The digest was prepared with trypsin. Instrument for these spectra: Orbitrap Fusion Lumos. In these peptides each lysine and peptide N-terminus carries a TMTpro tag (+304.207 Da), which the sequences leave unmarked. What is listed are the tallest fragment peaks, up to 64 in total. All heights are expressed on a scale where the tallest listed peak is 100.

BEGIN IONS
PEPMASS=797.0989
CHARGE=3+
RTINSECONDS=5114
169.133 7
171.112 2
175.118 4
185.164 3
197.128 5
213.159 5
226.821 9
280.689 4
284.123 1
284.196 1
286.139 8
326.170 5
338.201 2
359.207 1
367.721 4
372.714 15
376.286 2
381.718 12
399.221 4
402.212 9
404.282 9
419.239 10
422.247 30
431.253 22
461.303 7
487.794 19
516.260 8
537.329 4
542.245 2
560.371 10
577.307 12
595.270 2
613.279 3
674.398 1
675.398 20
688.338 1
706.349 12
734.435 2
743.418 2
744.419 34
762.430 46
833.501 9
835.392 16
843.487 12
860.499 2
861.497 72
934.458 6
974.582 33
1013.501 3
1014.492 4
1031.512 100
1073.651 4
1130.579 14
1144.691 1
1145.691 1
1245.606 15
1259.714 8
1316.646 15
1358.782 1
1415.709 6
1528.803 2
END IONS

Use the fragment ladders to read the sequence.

The precursor ion at m/z 797.0989 carries charge 3+, so its neutral mass is 2388.275 Da.

y ladder, read from the C-terminal end, beginning with water plus a proton (19.018):
y1 175.118: +156.100 = R
y3 419.239: +244.121 = a gap that may be F + P, or L/I + M (this step gives no order)
y5 577.307: +158.068 = a gap that may be A + S, or G + T (this step gives no order)
y6 706.349: +129.042 = E
y7 835.392: +129.043 = E
y8 934.458: +99.066 = V
y9 1031.512: +97.054 = P
y10 1130.579: +99.067 = V
y11 1245.606: +115.027 = D
y12 1316.646: +71.040 = A
y13 1415.709: +99.063 = V
y14 1528.803: +113.094 = L/I
Gap between the last y ion and the whole peptide (MH+): 860.48 = an unassigned stretch

b series, read from the N-terminus, starting from a proton (1.007):
b1 404.282: +403.275 = V with the terminal +304.21
b2 461.303: +57.021 = G
b3 560.371: +99.068 = V
b4 675.398: +115.027 = D
b5 762.430: +87.032 = S
b6 861.497: +99.067 = V
b7 974.582: +113.085 = L/I
b8 1073.651: +99.069 = V
b9 1144.691: +71.040 = A
b10 1259.714: +115.023 = D
b11 1358.782: +99.068 = V

These steps get as far as VGVDSVLVADVPVEE[158.068][244.121]R, leaving the gaps open. L = Leu or Ile.

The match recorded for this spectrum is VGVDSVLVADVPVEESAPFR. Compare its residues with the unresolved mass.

Gap 158.068 -> SA (158.069)
Gap 244.121 -> PF (244.121)
Whole peptide: calculated 2388.286 Da, measured 2388.275.

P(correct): 99%
Fragment annotation: VP-CO internal = 169.133; VA internal = 171.112; y1+ = 175.118; VL-CO internal = 185.164; VP internal = 197.128; VL internal = 213.159; LVA internal = 284.196; VAD internal = 286.139; PVE internal = 326.170; a1+ = 376.286; LVAD internal = 399.221; y3-NH3+ = 402.212; b1+ = 404.282; y3+ = 419.239; b2+ = 461.303; y9++ = 516.260; PVEES internal = 542.245; b3+ = 560.371; y5+ = 577.307; PVEESA internal = 613.279; b4+ = 675.398; y6-H2O+ = 688.338; y6+ = 706.349; a5+ = 734.435; b5-H2O+ = 744.419; b5+ = 762.430; a6+ = 833.501; y7+ = 835.392; b6-H2O+ = 843.487; b6+ = 861.497; y8+ = 934.458; b7+ = 974.582; y9-H2O+ = 1013.501; y9-NH3+ = 1014.492; y9+ = 1031.512; b8+ = 1073.651; y10+ = 1130.579; b9+ = 1144.691; b9+ isotope = 1145.691; y11+ = 1245.606; b10+ = 1259.714; y12+ = 1316.646; b11+ = 1358.782; y13+ = 1415.709; y14+ = 1528.803